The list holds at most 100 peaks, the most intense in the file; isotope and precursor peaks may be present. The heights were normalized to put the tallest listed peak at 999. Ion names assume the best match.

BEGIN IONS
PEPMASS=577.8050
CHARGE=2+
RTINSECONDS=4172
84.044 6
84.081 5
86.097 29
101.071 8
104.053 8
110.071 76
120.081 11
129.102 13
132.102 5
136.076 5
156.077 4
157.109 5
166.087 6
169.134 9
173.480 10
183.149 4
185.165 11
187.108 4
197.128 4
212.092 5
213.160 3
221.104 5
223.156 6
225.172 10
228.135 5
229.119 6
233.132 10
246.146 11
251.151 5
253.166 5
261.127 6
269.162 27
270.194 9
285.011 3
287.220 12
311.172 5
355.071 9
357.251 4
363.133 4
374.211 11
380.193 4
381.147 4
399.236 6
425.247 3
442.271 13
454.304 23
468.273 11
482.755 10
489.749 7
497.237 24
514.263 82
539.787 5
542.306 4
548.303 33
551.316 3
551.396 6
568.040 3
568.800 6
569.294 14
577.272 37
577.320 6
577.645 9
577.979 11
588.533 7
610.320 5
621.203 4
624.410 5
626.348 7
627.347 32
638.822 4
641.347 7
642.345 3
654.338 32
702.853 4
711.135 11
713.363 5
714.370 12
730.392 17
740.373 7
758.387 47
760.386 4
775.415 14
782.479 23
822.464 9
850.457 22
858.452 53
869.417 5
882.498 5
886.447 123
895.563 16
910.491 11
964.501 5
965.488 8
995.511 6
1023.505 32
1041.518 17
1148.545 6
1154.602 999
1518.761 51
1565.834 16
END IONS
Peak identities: precursor = 1154.602; b7 = 886.447; b4 = 514.263; immonium H = 110.071; a7 = 858.452; b6 = 758.387; b8 = 1023.505; b5 = 627.347; immonium L/I = 86.097; y2 = 269.162; b4-NH3 = 497.237; a6 = 730.392; precursor-NH3(2+) = 569.294; b2 = 270.194; immonium M = 104.053; immonium Q = 101.071; y5 = 641.347; b6-H2O = 740.373; b3 = 399.236; precursor-H2O(2+) = 568.800; immonium E-H2O = 84.044; a8 = 995.511; b7-NH3 = 869.417; y1 = 132.102; y2-H2O = 251.151; b2-NH3 = 253.166; b5-NH3 = 610.320; y3-NH3 = 380.193; y5 isotope = 642.345
Likeliest peptide: RLEDIMQHL (confidence 99%)
Mods: none | Calculated mass: 1153.5914 Da | Precursor mass error: +3.5 ppm | Share of listed intensity explained: 70% | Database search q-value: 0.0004 | Protein match: Centriolin (CNTRL, Q7Z7A1) | Location: 1327-1335 | Order not shown by the fragments: R1-L2
Another precursor seems to contribute: M[Oxidation]LISAGLPPLK (2+), giving b2 = 261.127; y3 = 357.251; b3 = 374.211; y4 = 454.304; y6 = 624.410; y8 = 782.479; y9 = 895.563

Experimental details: Organism(s): Homo sapiens. Conditions of this sample: run type: fraction series; strain: SK-N-MC expressing HLA-A*02:01; material: cells; health: Ewing sarcoma; treatment: untreated; extract: HLA class I peptides (bb7.2 immunoprecipitation); fraction: 6. Sample preparation did not include digestion with a protease. The instrument in this experiment was Orbitrap Fusion.